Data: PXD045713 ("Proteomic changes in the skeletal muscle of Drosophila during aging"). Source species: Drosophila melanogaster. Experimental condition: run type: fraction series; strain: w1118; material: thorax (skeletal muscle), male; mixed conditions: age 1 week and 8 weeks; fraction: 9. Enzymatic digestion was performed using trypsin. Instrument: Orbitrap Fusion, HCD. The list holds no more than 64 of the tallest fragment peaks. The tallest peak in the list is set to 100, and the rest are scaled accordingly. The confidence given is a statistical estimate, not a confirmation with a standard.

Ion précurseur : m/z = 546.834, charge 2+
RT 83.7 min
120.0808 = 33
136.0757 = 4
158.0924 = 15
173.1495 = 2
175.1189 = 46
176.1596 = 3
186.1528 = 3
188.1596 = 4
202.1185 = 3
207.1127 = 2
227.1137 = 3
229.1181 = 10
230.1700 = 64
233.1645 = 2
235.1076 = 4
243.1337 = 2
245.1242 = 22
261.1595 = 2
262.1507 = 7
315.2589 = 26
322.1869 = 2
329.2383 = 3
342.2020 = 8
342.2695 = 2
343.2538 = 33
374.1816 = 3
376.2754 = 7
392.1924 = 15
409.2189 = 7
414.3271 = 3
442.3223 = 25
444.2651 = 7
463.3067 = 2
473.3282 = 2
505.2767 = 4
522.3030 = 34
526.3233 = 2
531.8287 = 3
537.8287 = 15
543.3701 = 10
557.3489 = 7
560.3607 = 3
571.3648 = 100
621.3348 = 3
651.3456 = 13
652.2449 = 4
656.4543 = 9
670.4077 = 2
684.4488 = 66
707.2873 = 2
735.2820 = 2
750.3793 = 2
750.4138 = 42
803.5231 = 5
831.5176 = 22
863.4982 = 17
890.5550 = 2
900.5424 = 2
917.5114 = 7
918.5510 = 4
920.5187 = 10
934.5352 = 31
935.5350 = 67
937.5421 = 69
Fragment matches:
175.1189: y1 +R
262.1507: y2 +S
409.2189: y3 +F
522.3030: y4 +I
651.3456: y5 +E
750.4138: y6 +V
343.2538: b1 +[+229.1629]-I
442.3223: b2 +V
571.3648: b3 +E
684.4488: b4 +I
831.5176: b5 +F
918.5510: b6 +S
158.0924: y1-NH3
245.1242: y2-NH3
392.1924: y3-NH3
505.2767: y4-NH3
900.5424: b6-H2O
315.2589: a1
414.3271: a2
543.3701: a3
656.4543: a4
803.5231: a5
890.5550: a6
537.8287: precursor-H2O(2+)
207.1127: FS-CO internal
229.1181: VE internal
233.1645: IF-CO internal
235.1076: FS internal
243.1337: EI internal
261.1595: IF internal
342.2020: VEI internal
120.0808: Imm-F
230.1700: whole tag
What it could be:
1) [+229.1629]-IVEIFSR - almost certain, 99%
Modifications: a TMT 6/10/11-plex tag on the N-terminus; Formula: C48[13C]4H86N11[15N]O13; Monoisotopic mass: 1091.6542 Da; Backbone bonds with an ion: 6 of 6; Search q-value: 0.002; Order taken from the database: none